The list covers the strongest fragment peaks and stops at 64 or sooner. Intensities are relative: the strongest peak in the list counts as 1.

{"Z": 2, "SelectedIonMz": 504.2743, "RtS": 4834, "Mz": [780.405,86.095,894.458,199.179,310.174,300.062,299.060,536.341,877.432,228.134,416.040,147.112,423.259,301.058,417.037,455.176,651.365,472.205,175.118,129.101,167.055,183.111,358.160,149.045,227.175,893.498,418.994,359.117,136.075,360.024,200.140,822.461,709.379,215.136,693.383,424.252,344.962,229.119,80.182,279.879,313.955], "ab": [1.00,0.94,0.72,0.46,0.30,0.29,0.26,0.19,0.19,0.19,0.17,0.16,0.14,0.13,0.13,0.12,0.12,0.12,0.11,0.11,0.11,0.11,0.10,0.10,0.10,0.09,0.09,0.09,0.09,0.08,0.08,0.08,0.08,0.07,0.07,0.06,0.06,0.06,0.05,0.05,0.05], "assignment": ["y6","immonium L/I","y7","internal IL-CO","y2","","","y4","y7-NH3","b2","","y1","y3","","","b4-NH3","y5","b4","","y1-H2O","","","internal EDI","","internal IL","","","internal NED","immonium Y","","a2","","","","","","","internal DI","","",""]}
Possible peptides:
* INEDILYK	0.99
Matched intensity: 70%; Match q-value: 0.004; Specificity: one end was not made by the enzyme; Order not shown by the fragments: none

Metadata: Recorded for this sample: organism: Saccharomyces cerevisiae. Peptides were generated by digestion with trypsin. For these spectra the fragmentation method was HCD.